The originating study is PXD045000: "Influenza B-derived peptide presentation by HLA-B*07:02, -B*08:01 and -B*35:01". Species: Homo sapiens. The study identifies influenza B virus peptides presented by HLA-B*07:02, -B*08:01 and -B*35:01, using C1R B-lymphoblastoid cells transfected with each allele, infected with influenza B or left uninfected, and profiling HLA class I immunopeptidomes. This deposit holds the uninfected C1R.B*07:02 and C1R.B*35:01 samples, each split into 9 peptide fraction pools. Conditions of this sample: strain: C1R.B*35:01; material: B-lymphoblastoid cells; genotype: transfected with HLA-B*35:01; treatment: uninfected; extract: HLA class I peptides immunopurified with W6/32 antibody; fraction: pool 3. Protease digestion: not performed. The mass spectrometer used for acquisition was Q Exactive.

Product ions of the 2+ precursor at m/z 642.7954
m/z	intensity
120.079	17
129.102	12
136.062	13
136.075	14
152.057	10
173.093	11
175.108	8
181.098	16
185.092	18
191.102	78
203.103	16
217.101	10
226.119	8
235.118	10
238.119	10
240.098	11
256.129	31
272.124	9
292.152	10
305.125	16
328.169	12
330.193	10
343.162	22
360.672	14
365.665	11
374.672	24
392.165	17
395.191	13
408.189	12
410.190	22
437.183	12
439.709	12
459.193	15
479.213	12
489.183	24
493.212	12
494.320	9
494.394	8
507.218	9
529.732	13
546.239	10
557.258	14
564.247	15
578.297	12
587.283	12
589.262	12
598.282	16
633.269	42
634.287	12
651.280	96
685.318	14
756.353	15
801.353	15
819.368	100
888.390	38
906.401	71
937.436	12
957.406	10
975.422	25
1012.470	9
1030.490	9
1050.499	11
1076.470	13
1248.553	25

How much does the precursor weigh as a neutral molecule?
1283.576 Da, i.e. (m/z − 1.00728) × 2.

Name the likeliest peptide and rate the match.
M(ox)PFTASPASSTTA
Match confidence: 98%

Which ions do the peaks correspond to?
191.102 y2 | 292.152 y3 | 392.165 b3 | 493.212 b4 | 564.247 b5 | 651.280 b6 | 819.368 b8 | 906.401 b9 | 173.093 y2-H2O | 181.098 b2-CH4SO | 546.239 b5-H2O | 587.283 b6-CH4SO | 633.269 b6-H2O | 801.353 b8-H2O | 888.390 b9-H2O | 975.422 b10-H2O | 1030.490 b11-CH4SO | 1076.470 b11-H2O | 217.101 a2 | 634.287 precursor-NH3²⁺ | 175.108 internal TT-CO | 185.092 internal SP | 203.103 internal TT | 238.119 internal ASP-H2O | 256.129 internal ASP | 343.162 internal SPAS | 120.079 immonium F

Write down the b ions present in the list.
b3, b4, b5, b6, b8 and b9.

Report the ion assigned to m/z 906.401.
m/z 906.401 is assigned as b9, that is, the first 9 residues (MPFTASPAS), charge 1+.

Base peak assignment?
m/z 819.368 is identified as b8, representing the first 8 residues (MPFTASPA), charge 1+.

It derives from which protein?
PDZ and LIM domain protein 1 (PDLIM1, O00151), residues 125 to 137.